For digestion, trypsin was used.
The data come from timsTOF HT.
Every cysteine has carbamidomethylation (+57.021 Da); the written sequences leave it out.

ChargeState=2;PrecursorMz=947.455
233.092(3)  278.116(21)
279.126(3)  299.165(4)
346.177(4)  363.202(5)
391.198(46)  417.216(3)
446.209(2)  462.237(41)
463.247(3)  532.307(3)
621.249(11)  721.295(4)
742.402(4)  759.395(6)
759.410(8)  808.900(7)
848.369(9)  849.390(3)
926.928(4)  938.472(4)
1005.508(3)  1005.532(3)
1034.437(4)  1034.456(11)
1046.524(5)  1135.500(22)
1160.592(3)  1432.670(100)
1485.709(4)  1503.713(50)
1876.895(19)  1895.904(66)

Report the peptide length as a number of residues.
The peptide is 16 residues long.

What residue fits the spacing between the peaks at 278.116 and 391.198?
The residue mass of leucine or isoleucine (L/I) is 113.084, which matches the gap of 113.082.

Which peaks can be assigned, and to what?
621.249 y5, 848.369 y7, 1034.456 y8, 1135.500 y9, 1432.670 y12, 808.900 y14 2+, 278.116 b2, 391.198 b3, 462.237 b4, 759.410 b7, 1046.524 b9, 1160.592 b10, 1503.713 b13, 1485.709 b13-H2O, 363.202 a3

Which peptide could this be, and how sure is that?
YNIAPSLTWNIDDDTR (prob. 99%)